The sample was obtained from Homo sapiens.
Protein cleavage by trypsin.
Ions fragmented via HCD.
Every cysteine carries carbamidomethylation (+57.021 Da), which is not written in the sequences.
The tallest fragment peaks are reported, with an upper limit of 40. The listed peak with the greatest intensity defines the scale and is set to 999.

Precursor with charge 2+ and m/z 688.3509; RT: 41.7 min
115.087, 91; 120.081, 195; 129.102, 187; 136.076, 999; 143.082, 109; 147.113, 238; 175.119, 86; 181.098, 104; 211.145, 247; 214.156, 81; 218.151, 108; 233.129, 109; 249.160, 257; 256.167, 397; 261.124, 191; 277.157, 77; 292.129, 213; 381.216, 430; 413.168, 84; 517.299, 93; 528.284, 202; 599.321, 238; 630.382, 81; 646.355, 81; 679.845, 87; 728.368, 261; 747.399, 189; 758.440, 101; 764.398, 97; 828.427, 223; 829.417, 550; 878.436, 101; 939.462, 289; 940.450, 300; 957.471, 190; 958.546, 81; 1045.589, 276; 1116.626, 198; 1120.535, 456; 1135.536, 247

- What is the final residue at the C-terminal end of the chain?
  Lysine, i.e. K.

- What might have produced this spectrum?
  AAIYQTQ[Deamidated]AFYAK (confidence 98%)

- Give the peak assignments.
  147.11 -> y1, 218.15 -> y2, 381.22 -> y3, 528.28 -> y4, 599.32 -> y5, 728.37 -> y6, 829.42 -> y7, 957.47 -> y8, 1120.54 -> y9, 143.08 -> b2, 256.17 -> b3, 129.10 -> y1-H2O, 939.46 -> y8-H2O, 940.45 -> y8-NH3, 115.09 -> a2, 249.16 -> IY-CO internal, 277.16 -> IY internal, 292.13 -> YQ internal, 120.08 -> F immonium, 136.08 -> Y immonium